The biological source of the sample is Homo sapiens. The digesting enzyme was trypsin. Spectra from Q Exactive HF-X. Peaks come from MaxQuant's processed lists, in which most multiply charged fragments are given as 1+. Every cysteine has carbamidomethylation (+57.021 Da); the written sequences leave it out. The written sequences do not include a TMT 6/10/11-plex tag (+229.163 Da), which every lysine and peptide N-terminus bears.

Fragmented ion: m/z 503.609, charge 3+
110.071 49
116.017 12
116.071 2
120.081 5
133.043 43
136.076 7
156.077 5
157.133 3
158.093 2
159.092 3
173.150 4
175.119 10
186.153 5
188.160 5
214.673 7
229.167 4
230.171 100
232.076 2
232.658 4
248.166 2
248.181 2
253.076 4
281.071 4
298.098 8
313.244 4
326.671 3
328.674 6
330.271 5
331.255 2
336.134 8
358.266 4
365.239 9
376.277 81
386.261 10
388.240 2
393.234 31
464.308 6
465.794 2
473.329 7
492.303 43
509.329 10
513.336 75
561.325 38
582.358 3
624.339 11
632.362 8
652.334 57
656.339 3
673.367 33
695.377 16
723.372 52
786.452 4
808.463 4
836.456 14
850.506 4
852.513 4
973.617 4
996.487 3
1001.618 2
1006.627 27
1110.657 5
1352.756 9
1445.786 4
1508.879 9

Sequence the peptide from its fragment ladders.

Neutral mass 1507.805 Da (precursor m/z 503.609, 3+).

Beginning at water plus a proton (19.018), read the y ions from the C-terminus:
y1 376.277: +357.259 = K(+229.16)
y2 513.336: +137.059 = H
y3 673.367: +160.031 = C(+57.02)
y4 786.452: +113.085 = L/I
From the final y ion to the full peptide (MH+): 722.36 = a gap, not read here

b-ion ladder, read starting at the N-terminus, from a single proton (1.007):
b1 393.234: +392.227 = Y with the terminal +229.16
b2 492.303: +99.069 = V
b3 652.334: +160.031 = C(+57.02)
b4 723.372: +71.038 = A
b5 836.456: +113.084 = L/I
b6 996.487: +160.031 = C(+57.02)
Gap between the last b ion and the whole peptide (MH+, less water): 494.31 = a mass that would fit H + K(+229.16)

The peptide YVCALCHK is the match, with a theoretical mass of 1507.805 Da. These steps cannot tell L from I.

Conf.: 0.99
Assigned peaks: {"110.071": "immonium H", "133.043": "immonium C(cam)", "136.076": "immonium Y", "230.171": "tag ion", "232.076": "internal-CA", "298.098": "internal-CH", "328.674": "y3-NH3++", "358.266": "y1-H2O", "365.239": "a1", "376.277": "y1", "393.234": "b1", "464.308": "a2", "492.303": "b2", "513.336": "y2", "624.339": "a3", "652.334": "b3", "656.339": "y3-NH3", "673.367": "y3", "695.377": "a4", "723.372": "b4", "786.452": "y4", "808.463": "a5", "836.456": "b5", "996.487": "b6"}